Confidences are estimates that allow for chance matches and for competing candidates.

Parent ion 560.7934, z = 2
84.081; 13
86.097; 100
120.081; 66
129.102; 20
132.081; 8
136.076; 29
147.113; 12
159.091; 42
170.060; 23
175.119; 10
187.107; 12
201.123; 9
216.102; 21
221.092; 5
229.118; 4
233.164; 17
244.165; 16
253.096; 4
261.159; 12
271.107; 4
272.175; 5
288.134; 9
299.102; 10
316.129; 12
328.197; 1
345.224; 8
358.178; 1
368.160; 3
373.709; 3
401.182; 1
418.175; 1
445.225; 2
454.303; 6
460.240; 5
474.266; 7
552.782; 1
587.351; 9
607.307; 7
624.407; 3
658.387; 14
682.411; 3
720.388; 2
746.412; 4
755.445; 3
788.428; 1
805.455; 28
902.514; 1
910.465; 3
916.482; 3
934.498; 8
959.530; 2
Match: WEFALEGLR, probability 0.99
Mods: none | Calculated mass: 1119.5713 Da | Precursor mass error: +0.8 ppm | Intensity explained: 54% | Backbone bonds with an ion: 7 of 8 | Precursor neutral mass: 1119.572 Da | Order not fixed by the main ion series: G7-L8
Annotated peaks: 86.097 is Imm-L/I, 120.081 is Imm-F, 159.091 is Imm-W, 175.119 is y1, 288.134 is a2, 316.129 is b2, 328.197 is y3-17, 345.224 is y3, 474.266 is y4, 587.351 is y5, 658.387 is y6, 788.428 is y7-17, 805.455 is y7, 916.482 is y8-18, 934.498 is y8

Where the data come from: Protease for the digest: trypsin. Instrument used: Q Exactive HF.